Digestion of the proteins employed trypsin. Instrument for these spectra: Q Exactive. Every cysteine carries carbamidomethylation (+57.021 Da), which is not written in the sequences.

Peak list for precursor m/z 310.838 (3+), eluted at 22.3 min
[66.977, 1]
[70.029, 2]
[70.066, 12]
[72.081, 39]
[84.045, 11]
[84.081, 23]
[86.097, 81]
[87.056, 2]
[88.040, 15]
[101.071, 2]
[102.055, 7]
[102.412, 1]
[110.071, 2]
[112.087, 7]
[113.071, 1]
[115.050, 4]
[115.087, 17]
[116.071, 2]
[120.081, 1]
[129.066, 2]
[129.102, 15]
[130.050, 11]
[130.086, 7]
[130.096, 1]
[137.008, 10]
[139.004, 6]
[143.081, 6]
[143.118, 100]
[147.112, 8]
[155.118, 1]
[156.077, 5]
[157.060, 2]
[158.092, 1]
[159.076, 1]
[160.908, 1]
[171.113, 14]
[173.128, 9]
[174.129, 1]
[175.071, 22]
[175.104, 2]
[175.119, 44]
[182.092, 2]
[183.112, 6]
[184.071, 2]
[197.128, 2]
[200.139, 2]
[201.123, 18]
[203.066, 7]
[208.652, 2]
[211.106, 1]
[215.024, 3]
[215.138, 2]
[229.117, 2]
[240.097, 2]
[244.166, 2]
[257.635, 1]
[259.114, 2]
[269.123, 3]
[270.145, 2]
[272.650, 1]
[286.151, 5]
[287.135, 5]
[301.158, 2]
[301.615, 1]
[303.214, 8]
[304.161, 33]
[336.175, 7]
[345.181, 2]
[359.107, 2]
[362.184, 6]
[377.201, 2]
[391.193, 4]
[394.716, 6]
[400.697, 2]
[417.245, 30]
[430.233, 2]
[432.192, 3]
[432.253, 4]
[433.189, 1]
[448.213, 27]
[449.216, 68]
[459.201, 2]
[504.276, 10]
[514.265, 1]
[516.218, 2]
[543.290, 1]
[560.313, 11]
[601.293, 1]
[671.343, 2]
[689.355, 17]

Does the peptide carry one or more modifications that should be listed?
Nope.

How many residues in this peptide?
Peptide length = 8 residues.

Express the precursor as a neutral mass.
929.492 Da, i.e. (m/z − 1.00728) × 3.

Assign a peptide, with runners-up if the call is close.
AAVEQEKR [99%]

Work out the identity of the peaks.
y(1) at 175.12; y(2) at 303.21; y(3) at 432.25; y(4) at 560.31; y(5) at 689.36; y(5)²⁺ at 345.18; y(6)²⁺ at 394.72; y(7)²⁺ at 430.23; b(2) at 143.08; y(1)-NH3 at 158.09; y(4)-NH3 at 543.29; y(5)-H2O at 671.34; y(5)-H2O²⁺ at 336.18; a(2) at 115.09; V immonium at 72.08; E-H2O immonium at 84.05; K-NH3 immonium at 84.08; Q immonium at 101.07; E immonium at 102.06; R-NH3 immonium at 112.09

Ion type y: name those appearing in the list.
y1, y2, y3, y4, y5, y6 and y7.

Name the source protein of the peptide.
Early endosome antigen 1 (EEA1, A0A5F7ZEM7, Macaca mulatta), residues 1226 to 1233 (shared; other genes: 1).

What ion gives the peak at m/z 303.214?
m/z 303.214, ion y(2), the last 2 residues (KR), charge 1+.

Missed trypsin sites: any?
Total missed: 1 (after K7).